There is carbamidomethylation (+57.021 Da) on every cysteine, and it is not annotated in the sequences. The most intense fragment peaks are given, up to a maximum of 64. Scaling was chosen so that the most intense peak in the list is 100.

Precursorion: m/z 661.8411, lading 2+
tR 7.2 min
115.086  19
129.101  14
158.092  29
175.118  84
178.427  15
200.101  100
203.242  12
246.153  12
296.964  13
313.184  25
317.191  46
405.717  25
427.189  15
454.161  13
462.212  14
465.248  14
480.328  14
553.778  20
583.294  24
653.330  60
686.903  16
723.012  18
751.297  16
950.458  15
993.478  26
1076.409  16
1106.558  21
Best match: AQLAEARHEAAR
Certainty: 90%
PTMs: none | Monoisotopic mass: 1321.6851 Da | Error: -13.2 ppm | Intensity explained: 68% | Backbone bonds with an ion: 7 of 11 | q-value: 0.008 | Neutral mass: 1321.668 Da | Order not shown by the fragments: A1-Q2, A4-E5, A6-R7, H8-E9
Annotation:
115.086  19 "?"
129.101  14 "?"
158.092  29 "y1-NH3"
175.118  84 "y1"
178.427  15 "?"
200.101  100 "b2"
203.242  12 "?"
246.153  12 "y2"
296.964  13 "?"
313.184  25 "b3"
317.191  46 "y3"
405.717  25 "y7 2+"
427.189  15 "?"
454.161  13 "?"
462.212  14 "?"
465.248  14 "?"
480.328  14 "?"
553.778  20 "y10-NH3 2+"
583.294  24 "y5"
653.330  60 "precursor-NH3 2+"
686.903  16 "?"
723.012  18 "?"
751.297  16 "?"
950.458  15 "?"
993.478  26 "y9-NH3"
1076.409  16 "?"
1106.558  21 "y10-NH3"

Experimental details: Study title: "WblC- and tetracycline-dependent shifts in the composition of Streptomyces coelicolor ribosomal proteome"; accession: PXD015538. The sample material stems from Streptomyces coelicolor A3(2). Sample details: strain: A3(2); material: 70S ribosome fraction; genotype: wild type; treatment: untreated. Protease for the digest: trypsin. Data were collected with HCD fragmentation on Q Exactive.